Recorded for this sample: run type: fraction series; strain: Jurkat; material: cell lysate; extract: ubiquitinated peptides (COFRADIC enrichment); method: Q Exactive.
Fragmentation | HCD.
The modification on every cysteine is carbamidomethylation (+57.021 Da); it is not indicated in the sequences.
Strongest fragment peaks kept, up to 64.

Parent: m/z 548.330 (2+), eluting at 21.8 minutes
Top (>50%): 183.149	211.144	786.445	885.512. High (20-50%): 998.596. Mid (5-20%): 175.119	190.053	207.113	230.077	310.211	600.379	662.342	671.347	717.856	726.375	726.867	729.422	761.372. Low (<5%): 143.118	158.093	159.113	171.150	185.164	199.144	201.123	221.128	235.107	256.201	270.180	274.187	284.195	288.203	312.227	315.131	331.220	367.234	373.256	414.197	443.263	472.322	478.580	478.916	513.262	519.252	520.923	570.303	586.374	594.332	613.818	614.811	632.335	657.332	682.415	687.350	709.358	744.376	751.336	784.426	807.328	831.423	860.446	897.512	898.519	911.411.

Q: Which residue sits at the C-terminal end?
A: The residue is arginine (R).

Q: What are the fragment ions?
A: 175.119 [y1] | 274.187 [y2] | 373.256 [y3] | 472.322 [y4] | 600.379 [y5] | 729.422 [y6] | 786.445 [y7] | 885.512 [y8] | 443.263 [y8 2+] | 998.596 [y9] | 211.144 [b2] | 310.211 [b3] | 367.234 [b4] | 158.093 [y1-NH3] | 183.149 [a2] | 171.150 [int(VV-CO)] | 199.144 [int(VV)] | 270.180 [int(LVG)] | 315.131 [int(GEQ)] | 414.197 [int(VGEQ)]

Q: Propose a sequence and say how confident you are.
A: PLVGEQVVVR, probability 99%

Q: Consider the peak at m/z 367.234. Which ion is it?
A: The signal at m/z 367.234 is annotated b4: the first 4 residues (PLVG), charge 1+.

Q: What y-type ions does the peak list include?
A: y1, y2, y3, y4, y5, y6, y7, y8 and y9.

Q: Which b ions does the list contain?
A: b2, b3 and b4.

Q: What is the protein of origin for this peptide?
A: Myotubularin-related protein 5 (SBF1, O95248), residues 946 to 955.